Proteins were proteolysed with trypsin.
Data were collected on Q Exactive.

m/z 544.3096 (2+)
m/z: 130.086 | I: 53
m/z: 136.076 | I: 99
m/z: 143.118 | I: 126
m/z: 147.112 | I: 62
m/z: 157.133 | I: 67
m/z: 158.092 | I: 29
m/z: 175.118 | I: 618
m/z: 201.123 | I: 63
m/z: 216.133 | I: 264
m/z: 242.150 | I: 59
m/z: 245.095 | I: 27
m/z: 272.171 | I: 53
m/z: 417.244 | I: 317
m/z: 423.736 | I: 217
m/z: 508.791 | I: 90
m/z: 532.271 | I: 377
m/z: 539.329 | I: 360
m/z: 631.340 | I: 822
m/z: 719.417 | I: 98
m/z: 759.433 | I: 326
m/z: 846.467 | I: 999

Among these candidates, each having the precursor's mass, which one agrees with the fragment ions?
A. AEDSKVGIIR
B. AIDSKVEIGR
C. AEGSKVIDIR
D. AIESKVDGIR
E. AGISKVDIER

E; AGISKVDIER.

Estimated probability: 99%
Assignments: y1-NH3+ 158.092 | y1+ 175.118 | IS internal 201.123 | SK internal 216.133 | b3+ 242.150 | y3+ 417.244 | y7++ 423.736 | y9++ 508.791 | y4+ 532.271 | y5+ 631.340 | y6+ 759.433 | y7+ 846.467